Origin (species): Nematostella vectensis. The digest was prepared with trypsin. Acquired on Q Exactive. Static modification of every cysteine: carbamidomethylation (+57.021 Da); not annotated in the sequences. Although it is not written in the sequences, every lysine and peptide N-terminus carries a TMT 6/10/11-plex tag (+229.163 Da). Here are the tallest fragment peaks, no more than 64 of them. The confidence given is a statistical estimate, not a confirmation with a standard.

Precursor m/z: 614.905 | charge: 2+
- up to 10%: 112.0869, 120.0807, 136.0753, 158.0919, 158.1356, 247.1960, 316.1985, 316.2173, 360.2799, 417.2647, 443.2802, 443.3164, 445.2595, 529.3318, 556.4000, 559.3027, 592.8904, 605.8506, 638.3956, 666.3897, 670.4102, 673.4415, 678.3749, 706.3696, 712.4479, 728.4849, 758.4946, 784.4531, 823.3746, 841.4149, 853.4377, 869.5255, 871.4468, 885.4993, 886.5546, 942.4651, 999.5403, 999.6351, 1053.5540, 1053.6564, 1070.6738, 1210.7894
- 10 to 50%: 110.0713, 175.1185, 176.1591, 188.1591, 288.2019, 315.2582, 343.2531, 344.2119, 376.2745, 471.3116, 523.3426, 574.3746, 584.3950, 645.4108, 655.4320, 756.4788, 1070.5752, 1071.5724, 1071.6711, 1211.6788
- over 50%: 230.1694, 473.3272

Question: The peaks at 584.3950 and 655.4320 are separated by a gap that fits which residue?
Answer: Gap of 71.0370 observed, consistent with residue mass 71.0371 for alanine (A).

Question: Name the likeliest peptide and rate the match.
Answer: LQIATPK (confident, 99%)

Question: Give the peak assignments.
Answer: y1 (376.2745), y2 (473.3272), y3 (574.3746), y4 (645.4108), y5 (758.4946), y6 (886.5546), b1 (343.2531), b2 (471.3116), b3 (584.3950), b4 (655.4320), b5 (756.4788), y6-NH3 (869.5255), a1 (315.2582), a2 (443.3164), a3 (556.4000), a5 (728.4849), tag ion (230.1694)

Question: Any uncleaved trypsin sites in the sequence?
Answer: Missed cleavages: none.

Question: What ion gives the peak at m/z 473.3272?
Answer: The signal at m/z 473.3272 is annotated y2: the last 2 residues (PK), charge 1+.